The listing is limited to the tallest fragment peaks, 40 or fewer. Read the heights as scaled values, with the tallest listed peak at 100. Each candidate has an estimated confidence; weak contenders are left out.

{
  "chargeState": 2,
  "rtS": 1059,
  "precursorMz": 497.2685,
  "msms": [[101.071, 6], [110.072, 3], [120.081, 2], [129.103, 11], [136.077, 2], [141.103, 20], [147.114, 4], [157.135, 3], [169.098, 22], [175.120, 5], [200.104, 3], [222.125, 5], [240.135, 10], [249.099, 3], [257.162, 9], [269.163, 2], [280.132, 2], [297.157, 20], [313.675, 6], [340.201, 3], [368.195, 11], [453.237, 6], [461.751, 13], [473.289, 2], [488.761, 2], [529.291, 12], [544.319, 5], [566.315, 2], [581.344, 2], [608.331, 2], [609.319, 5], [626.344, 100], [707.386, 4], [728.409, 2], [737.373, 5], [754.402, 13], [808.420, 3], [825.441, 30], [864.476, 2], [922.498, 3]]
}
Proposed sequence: APAQPPAWR (0.99)
Formula: C46H68N14O11
Precursor error: +3.3 ppm
Matched intensity: 82%
Bond coverage: 6 of 8
Source protein: Multifunctional fusion protein (msrB, A0A4P6I3A7)
Protein positions: 235-243
Neutral mass: 992.522 Da
Annotation: 101.071 Imm-Q, 141.103 a2, 169.098 b2, 175.120 y1, 200.104 int. AQ, 222.125 b3-H2O, 240.135 b3, 297.157 int. PAQ, 313.675 y5++, 340.201 a4, 368.195 b4, 453.237 y8-NH3++, 461.751 y8++, 488.761 precursor-NH3++, 529.291 y4, 609.319 y5-NH3, 626.344 y5, 737.373 y6-NH3, 754.402 y6, 808.420 y7-NH3, 825.441 y7, 922.498 y8

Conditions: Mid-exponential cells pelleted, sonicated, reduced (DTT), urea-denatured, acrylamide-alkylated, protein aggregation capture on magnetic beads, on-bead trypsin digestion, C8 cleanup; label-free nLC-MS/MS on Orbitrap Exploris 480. Recorded for this sample: material: cells; genotype: wild type; treatment: electron donor: methanol; dose: 20 mM; medium: sulfate basal medium with cobalt and vitamin B12; time: mid-exponential phase. Proteins were digested with trypsin. The fragmentation method was HCD, and the measurements were made on Orbitrap Exploris 480.